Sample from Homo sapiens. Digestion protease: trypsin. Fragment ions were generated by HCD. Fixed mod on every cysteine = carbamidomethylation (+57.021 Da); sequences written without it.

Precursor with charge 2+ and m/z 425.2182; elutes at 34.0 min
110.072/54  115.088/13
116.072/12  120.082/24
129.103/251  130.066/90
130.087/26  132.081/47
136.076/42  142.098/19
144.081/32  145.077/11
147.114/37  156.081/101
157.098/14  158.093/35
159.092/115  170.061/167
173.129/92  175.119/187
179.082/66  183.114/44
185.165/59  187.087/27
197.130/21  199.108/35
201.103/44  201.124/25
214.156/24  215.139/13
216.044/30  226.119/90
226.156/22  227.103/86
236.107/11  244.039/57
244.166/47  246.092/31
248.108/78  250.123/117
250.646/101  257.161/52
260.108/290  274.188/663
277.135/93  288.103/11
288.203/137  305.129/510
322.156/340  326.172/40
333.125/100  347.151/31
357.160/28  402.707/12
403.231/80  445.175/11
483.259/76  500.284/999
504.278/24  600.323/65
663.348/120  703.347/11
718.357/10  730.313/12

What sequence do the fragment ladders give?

The precursor ion (m/z 425.2182, charge 2+) has a neutral mass of 848.422 Da.

y series, read from the C-terminus, beginning at water plus a proton (19.018):
y1 175.119: +156.101 = R
y2 274.188: +99.069 = V
y3 403.231: +129.043 = E
y4 500.284: +97.053 = P
y5 663.348: +163.064 = Y
From the last y ion to the intact peptide (MH+): 186.08 = W

With a calculated mass of 848.418 Da, WYPEVR is the matched peptide.

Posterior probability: 99%
Peak identities:
| m/z | ion |
|---|---|
| 500.284 | y4 |
| 274.188 | y2 |
| 322.156 | a2 |
| 175.119 | y1 |
| 663.348 | y5 |
| 159.092 | imm. W |
| 250.646 | y4^2+ |
| 227.103 | internal PE |
| 403.231 | y3 |
| 483.259 | y4-NH3 |
| 257.161 | y2-NH3 |
| 136.076 | imm. Y |
| 326.172 | internal PEV |
| 158.093 | y1-NH3 |
| 199.108 | internal PE-CO |